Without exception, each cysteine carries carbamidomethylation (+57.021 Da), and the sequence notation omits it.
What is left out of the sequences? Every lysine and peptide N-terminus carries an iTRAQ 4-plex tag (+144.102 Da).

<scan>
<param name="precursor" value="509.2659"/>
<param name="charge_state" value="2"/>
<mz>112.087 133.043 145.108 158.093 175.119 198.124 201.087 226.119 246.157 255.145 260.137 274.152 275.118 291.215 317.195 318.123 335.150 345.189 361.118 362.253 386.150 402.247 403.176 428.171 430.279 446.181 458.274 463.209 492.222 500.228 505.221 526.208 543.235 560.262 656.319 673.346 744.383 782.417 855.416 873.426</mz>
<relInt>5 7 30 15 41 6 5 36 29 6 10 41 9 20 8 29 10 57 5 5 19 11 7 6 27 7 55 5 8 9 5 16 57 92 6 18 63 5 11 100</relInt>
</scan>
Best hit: EALPQCR 99%
Mass error: -2.2 ppm | Explained intensity: 74% | Measured neutral mass: 1016.517 Da | Stretches of unproven order: none
Peak annotations: y1 (175.119), y2 (335.150), y3 (463.209), y4 (560.262), y5 (673.346), y6 (744.383), b1 (274.152), b2 (345.189), b3 (458.274), y1-NH3 (158.093), y2-NH3 (318.123), y3-NH3 (446.181), y4-NH3 (543.235), y5-NH3 (656.319), a1 (246.157), a2 (317.195), a3 (430.279), int(PQ-CO) (198.124), int(PQ) (226.119), int(PQC) (386.150), Imm-R-NH3 (112.087), Imm-C(cam) (133.043), tag ion (145.108)

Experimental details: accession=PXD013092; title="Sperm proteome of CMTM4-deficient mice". Sample: Mus musculus. Sample details: material: sperm; itraq mix: Cmtm4 knockout and wild type. Peptides were produced with trypsin as the protease. Instrument: Q Exactive.